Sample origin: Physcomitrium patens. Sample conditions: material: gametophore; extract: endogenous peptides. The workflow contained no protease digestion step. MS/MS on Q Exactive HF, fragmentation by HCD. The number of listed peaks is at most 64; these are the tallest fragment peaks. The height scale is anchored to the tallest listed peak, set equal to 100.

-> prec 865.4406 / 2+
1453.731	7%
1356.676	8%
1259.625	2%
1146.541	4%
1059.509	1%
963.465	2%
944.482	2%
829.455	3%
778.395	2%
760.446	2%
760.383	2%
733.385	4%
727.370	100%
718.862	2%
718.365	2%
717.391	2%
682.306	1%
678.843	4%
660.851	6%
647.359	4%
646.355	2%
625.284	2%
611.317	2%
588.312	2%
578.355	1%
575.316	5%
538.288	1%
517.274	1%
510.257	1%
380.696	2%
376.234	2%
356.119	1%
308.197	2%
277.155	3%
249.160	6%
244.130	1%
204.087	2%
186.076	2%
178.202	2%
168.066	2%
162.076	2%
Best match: YLPPLSDDQIARQVD - confident, 99%
Modified residues: none
Monoisotopic mass: 1728.8683 Da
Mass error: -0.9 ppm
Explained intensity: 74%
Backbone bonds with an ion: 9 of 14
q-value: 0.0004
Interpreted peaks: y4+ 517.274, y5+ 588.312, y7+ 829.455, y8+ 944.482, y9+ 1059.509, y10+ 1146.541, y11+ 1259.625, y12+ 1356.676, y12++ 678.843, y13+ 1453.731, y13++ 727.370, b2+ 277.155, y13-H2O++ 718.365, y13-NH3++ 718.862, a2+ 249.160, int(LPP) 308.197, int(PPLSD) 510.257, int(PPLSDD) 625.284